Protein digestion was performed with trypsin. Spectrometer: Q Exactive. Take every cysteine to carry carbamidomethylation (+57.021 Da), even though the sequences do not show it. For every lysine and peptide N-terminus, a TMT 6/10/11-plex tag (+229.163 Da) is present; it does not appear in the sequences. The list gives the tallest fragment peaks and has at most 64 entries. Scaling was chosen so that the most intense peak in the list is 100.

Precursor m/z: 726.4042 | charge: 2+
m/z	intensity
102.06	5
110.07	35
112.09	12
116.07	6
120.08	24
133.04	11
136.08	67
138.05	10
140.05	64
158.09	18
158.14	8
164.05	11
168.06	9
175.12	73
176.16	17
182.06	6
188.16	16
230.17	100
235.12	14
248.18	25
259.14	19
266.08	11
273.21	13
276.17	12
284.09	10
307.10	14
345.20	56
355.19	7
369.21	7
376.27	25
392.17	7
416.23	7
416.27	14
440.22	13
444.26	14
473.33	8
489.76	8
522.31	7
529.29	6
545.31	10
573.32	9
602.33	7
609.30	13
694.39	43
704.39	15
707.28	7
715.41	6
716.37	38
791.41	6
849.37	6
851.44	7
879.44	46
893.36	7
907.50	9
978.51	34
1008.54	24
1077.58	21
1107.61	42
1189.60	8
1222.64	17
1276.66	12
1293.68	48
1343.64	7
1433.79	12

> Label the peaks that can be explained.
y1 +R	175.12
y2 +T	276.17
y8	907.50
y9 +T	1008.54
y10 +V	1107.61
b1 +D	345.20
b2 +V	444.26
b3 +T	545.31
b4 +G	602.33
b5 +N	716.37
b6 +Y	879.44
b7 +V	978.51
b8 +V	1077.58
y1-NH3	158.09
y2-NH3	259.14
a2	416.27
a6	851.44
R-NH3 immonium	112.09
Y immonium	136.08
cleaved tag	230.17

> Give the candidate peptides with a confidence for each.
  DVTGNYVVVTR [confident]

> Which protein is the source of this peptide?
Rad50/SbcC-type AAA domain-containing protein (NEMVEDRAFT_v1g95776, A7RWC6), residues 58 to 68.

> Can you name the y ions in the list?
y1, y2, y8, y9 and y10.

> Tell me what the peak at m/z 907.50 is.
Assignment for m/z 907.50: y8, i.e. the last 8 residues (GNYVVVTR), charge 1+.

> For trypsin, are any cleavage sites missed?
No, none.